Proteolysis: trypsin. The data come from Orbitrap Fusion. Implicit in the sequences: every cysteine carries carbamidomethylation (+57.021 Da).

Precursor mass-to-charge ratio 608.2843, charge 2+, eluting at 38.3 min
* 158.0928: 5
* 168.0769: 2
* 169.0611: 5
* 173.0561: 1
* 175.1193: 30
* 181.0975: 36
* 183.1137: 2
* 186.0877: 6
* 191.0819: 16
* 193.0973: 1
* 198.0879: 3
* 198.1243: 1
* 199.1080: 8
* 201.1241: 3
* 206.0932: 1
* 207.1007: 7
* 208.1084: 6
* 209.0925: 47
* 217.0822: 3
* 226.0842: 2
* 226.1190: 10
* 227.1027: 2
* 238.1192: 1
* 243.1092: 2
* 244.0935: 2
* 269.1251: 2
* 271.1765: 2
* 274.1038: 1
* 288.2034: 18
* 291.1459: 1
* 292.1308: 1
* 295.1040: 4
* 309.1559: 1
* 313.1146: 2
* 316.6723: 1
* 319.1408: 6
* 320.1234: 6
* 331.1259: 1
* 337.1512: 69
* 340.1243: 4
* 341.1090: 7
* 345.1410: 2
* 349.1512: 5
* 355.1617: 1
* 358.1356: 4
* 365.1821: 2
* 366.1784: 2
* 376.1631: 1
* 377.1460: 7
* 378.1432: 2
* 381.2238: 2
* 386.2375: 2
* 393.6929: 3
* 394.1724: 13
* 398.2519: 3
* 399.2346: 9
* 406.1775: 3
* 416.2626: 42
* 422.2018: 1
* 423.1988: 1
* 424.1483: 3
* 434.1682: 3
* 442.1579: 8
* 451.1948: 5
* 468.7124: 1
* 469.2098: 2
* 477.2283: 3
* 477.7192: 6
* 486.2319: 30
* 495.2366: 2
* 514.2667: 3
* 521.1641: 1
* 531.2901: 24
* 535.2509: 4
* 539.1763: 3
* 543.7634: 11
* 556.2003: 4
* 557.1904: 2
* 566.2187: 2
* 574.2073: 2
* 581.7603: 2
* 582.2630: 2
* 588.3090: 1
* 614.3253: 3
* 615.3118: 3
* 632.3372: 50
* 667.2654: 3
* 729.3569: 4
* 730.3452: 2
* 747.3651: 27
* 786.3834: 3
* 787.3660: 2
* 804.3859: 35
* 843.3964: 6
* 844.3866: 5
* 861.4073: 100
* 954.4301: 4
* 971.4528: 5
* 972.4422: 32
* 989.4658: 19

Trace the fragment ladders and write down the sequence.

The precursor ion (m/z 608.2843, charge 2+) has a neutral mass of 1214.554 Da.

The y ions, taken from the C-terminus, build up from water plus a proton (19.018):
y1 175.1193: +156.1015 = R
y2 288.2034: +113.0841 = L/I
y3 416.2626: +128.0592 = Q
y4 531.2901: +115.0275 = D
y5 632.3372: +101.0471 = T
y6 747.3651: +115.0279 = D
y7 804.3859: +57.0208 = G
y8 861.4073: +57.0214 = G
y9 989.4658: +128.0585 = Q
Whole peptide (MH+) minus the last y ion: 226.10 = maybe E + P; order not shown

Take a proton (1.007) as the start and read the b series from the N-terminus:
b2 227.1027: +226.0954 = maybe E + P; order not shown
b3 355.1617: +128.0590 = Q
b(n) 469.2098: +114.0481 = perhaps N, or G + G

From these steps alone: <gap 226.0954>QGGDTDQLR. I and L are not distinguished.

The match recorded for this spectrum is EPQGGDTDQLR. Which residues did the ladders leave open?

226.0954 Da is EP, whose residues add up to 226.095.
Calculated mass 1214.553 Da; observed 1214.554 Da.

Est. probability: 99%
Peak labels:
158.0928 y1-NH3
173.0561 int(GD)
175.1193 y1
186.0877 int(QG)
198.1243 int(PQ-CO)
199.1080 a2
209.0925 b2-H2O
217.0822 int(DT)
226.1190 int(PQ)
227.1027 b2
243.1092 int(QGG)
244.0935 int(DQ)
271.1765 y2-NH3
274.1038 int(GDT)
288.2034 y2
316.6723 y5(2+)
331.1259 int(GGDT)
337.1512 b3-H2O
345.1410 int(TDQ)
355.1617 b3
358.1356 int(QGGD)
365.1821 y6-H2O(2+)
393.6929 y7-H2O(2+)
394.1724 b4-H2O
398.2519 y3-H2O
399.2346 y3-NH3
416.2626 y3
422.2018 y8-H2O(2+)
451.1948 b5-H2O
469.2098 b5
486.2319 y9-H2O(2+)
495.2366 y9(2+)
514.2667 y4-NH3
531.2901 y4
535.2509 y10-NH3(2+)
543.7634 y10(2+)
566.2187 b6-H2O
614.3253 y5-H2O
615.3118 y5-NH3
632.3372 y5
667.2654 b7-H2O
729.3569 y6-H2O
747.3651 y6
787.3660 y7-NH3
804.3859 y7
843.3964 y8-H2O
844.3866 y8-NH3
861.4073 y8
971.4528 y9-H2O
972.4422 y9-NH3
989.4658 y9